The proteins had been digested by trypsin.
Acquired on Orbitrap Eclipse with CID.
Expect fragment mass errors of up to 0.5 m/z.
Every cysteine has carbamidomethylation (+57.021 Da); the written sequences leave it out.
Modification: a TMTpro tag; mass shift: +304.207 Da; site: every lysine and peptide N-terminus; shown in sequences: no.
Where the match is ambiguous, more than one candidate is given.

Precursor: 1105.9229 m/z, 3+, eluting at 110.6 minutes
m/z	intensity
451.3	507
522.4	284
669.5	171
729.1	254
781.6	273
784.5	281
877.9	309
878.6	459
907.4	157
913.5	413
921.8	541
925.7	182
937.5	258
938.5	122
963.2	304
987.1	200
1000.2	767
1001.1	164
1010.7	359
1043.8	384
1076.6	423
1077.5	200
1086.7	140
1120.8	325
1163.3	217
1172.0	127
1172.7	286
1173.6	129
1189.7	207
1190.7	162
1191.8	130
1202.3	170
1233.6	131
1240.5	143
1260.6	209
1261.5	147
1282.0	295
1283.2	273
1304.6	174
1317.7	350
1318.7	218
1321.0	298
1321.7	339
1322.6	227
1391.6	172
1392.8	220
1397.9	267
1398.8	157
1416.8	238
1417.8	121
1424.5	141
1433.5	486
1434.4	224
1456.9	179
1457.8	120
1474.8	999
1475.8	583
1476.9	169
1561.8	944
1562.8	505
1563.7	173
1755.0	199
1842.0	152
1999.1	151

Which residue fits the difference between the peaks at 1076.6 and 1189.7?
A residue mass of 113.1, that of leucine or isoleucine (L/I), matches the observed gap of 113.1.

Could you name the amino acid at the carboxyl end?
Lysine, K.

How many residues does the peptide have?
The peptide has 22 residues.

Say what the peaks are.
y1: 451.3
y2: 522.4
y3: 669.5
b10^2+: 781.6
y4: 784.5
y12^2+: 877.9
y5: 913.5
y13^2+: 921.8
b5: 937.5
b5 13C: 938.5
b14^2+: 1000.2
y6: 1076.6
y6 13C: 1077.5
b16^2+: 1120.8
y7: 1189.7
y7 13C: 1190.7
b17^2+: 1202.3
b7: 1260.6
b7 13C: 1261.5
y8: 1317.7
y8 13C: 1318.7
b20^2+: 1397.9
y9: 1416.8
y9 13C: 1417.8
b21-H2O^2+: 1424.5
b21^2+: 1433.5
b9-H2O: 1456.9
b9-H2O 13C: 1457.8
b9: 1474.8
b9 13C: 1475.8
b10: 1561.8
b10 13C: 1562.8
y12: 1755.0
y13: 1842.0
b14: 1999.1

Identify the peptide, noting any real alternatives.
{"IIQDYYCTLSPLQVQLYEDFAK": "99%"}

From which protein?
TATA-binding protein-associated factor 172 (BTAF1, O14981), residues 1516 to 1537.

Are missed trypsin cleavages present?
No.

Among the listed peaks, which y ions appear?
y1, y2, y3, y4, y5, y6, y7, y8, y9, y12 and y13.